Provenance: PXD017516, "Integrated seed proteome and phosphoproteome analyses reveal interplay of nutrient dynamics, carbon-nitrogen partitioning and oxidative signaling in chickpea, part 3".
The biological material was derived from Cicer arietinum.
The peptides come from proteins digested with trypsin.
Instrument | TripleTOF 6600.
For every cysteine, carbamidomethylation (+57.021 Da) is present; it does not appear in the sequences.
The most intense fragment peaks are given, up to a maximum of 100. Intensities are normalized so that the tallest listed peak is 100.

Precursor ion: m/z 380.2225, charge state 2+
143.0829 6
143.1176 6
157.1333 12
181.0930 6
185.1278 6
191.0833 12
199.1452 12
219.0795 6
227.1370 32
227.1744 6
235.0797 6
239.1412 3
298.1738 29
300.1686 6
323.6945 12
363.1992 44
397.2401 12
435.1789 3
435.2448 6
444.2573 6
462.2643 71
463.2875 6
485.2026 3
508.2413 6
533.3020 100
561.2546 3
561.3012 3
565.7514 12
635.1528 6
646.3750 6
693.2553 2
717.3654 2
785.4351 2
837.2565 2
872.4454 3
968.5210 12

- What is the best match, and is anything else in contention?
  (+42.01)-AIAVTSR 95%

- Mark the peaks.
  157.1333: internal IA-CO | 185.1278: internal IA | 199.1452: a(2) | 227.1370: b(2) | 298.1738: b(3) | 323.6945: y(6)++ | 363.1992: y(3) | 397.2401: b(4) | 444.2573: y(4)-H2O | 462.2643: y(4) | 533.3020: y(5) | 646.3750: y(6)

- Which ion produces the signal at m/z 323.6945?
  The ion y(6)++ accounts for m/z 323.6945: the last 6 residues (IAVTSR), charge 2+.

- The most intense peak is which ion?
  At m/z 533.3020 the ion is y(5), which denotes the last 5 residues (AVTSR), charge 1+.

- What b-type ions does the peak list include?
  b2, b3 and b4.